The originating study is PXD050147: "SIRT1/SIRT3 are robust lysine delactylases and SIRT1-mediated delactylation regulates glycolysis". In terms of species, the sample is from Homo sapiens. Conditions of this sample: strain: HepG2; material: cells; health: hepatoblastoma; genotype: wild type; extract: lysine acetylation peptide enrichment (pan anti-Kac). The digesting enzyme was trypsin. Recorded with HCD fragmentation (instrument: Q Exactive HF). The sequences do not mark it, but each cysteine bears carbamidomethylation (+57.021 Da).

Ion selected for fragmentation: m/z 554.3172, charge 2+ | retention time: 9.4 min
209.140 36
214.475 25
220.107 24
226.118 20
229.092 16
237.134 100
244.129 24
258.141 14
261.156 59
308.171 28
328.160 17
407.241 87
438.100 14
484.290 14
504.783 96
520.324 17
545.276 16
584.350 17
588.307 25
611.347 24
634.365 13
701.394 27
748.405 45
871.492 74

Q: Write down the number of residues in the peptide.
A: Residues: 9.

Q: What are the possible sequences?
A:
1) VHK(+42.01)INNVNK | 0.99

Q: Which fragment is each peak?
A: 209.140 is a2 | 229.092 is int(NN) | 237.134 is b2 | 244.129 is y2-NH3 | 261.156 is y2 | 308.171 is int(HK(+42.01)) | 328.160 is int(NNV) | 407.241 is b3 | 504.783 is y8++ | 520.324 is b4 | 588.307 is y5 | 634.365 is b5 | 701.394 is y6 | 748.405 is b6 | 871.492 is y7

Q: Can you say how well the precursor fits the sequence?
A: We calculate m/z 554.3171, so the error is +0.2 ppm.